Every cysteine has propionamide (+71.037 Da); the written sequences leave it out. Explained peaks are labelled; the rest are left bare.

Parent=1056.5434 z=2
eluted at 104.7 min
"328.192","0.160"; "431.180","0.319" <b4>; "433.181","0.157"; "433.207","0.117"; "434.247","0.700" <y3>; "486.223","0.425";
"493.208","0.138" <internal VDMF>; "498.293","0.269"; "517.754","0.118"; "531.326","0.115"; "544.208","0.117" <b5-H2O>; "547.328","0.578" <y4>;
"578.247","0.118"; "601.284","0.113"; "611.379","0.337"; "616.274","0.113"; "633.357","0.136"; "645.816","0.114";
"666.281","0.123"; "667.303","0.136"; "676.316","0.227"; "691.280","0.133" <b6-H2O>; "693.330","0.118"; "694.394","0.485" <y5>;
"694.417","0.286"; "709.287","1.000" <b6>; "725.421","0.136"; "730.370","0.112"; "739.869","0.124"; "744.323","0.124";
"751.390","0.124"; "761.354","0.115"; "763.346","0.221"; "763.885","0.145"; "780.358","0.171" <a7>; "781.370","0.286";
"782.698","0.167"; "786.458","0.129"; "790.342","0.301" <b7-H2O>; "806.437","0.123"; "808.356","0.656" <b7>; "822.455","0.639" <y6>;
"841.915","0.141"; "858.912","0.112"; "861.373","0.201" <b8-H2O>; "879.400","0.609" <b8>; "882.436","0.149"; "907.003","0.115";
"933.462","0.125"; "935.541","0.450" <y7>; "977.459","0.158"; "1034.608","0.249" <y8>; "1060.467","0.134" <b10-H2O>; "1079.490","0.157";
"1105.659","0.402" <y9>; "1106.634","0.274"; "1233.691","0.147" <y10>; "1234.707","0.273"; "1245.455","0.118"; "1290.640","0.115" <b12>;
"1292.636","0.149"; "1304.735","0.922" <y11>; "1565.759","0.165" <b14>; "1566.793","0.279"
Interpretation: SEVDMFVAQAVLQFLCLK (secure)
Mass error: -3.4 ppm
Intensity explained: 55%
Backbone bonds with an ion: 11 of 17
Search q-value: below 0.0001
Protein match: Golgi to ER traffic protein 4 homolog (GET4, Q7L5D6)
Precursor neutral mass: 2111.072 Da
Order not fixed by the main ion series: S1-D4, M5-F6, C16-K18

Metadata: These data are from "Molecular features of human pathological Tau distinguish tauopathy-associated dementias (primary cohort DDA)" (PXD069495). The biological material was derived from Homo sapiens. Experimental condition: material: cerebral cortex; clinical group: Alzheimer disease; extract: sarkosyl-insoluble fraction. Digestion of the proteins employed trypsin. The instrument was timsTOF Pro.